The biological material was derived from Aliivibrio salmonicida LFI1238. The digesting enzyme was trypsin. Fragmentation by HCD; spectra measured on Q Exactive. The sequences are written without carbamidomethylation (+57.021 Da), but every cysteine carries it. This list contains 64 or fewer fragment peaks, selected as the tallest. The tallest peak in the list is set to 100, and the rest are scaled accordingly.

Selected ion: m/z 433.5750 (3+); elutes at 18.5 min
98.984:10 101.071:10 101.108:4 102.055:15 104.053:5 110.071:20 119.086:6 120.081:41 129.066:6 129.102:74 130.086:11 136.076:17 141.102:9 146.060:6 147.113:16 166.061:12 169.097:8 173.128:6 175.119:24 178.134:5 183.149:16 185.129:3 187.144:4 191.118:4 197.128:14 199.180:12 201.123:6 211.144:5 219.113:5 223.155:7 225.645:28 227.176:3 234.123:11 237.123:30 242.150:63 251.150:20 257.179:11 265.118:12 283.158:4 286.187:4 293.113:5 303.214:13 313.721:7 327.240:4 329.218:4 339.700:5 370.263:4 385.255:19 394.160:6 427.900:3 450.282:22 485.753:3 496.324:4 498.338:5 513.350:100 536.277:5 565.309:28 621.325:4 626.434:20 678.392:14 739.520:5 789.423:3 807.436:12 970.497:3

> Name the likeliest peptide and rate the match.
KVTYEIDFKR
Reliability: confident
Lower-ranked matches: nothing close

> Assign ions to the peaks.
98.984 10 unassigned
101.071 10 unassigned
101.108 4 a1
102.055 15 Imm-E
104.053 5 unassigned
110.071 20 unassigned
119.086 6 unassigned
120.081 41 Imm-F
129.066 6 unassigned
129.102 74 unassigned
130.086 11 unassigned
136.076 17 Imm-Y
141.102 9 unassigned
146.060 6 unassigned
147.113 16 unassigned
166.061 12 unassigned
169.097 8 unassigned
173.128 6 unassigned
175.119 24 y1
178.134 5 unassigned
183.149 16 unassigned
185.129 3 unassigned
187.144 4 unassigned
191.118 4 unassigned
197.128 14 unassigned
199.180 12 unassigned
201.123 6 unassigned
211.144 5 b2-17
219.113 5 unassigned
223.155 7 unassigned
225.645 28 y3^2+
227.176 3 unassigned
234.123 11 unassigned
237.123 30 unassigned
242.150 63 unassigned
251.150 20 unassigned
257.179 11 unassigned
265.118 12 unassigned
283.158 4 y4^2+
286.187 4 y2-17
293.113 5 unassigned
303.214 13 y2
313.721 7 unassigned
327.240 4 unassigned
329.218 4 b3
339.700 5 y5^2+
370.263 4 unassigned
385.255 19 unassigned
394.160 6 int TYE
427.900 3 precursor-17^3+
450.282 22 y3
485.753 3 y7^2+
496.324 4 unassigned
498.338 5 unassigned
513.350 100 unassigned
536.277 5 y8^2+
565.309 28 y4
621.325 4 b5
626.434 20 unassigned
678.392 14 y5
739.520 5 unassigned
789.423 3 y6-18
807.436 12 y6
970.497 3 y7

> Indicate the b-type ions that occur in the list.
b3 and b5.

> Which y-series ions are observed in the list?
y1, y2, y3, y4, y5, y6, y7 and y8.

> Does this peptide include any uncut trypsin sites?
Missed cleavages: 2; C-terminal to K1 and K9.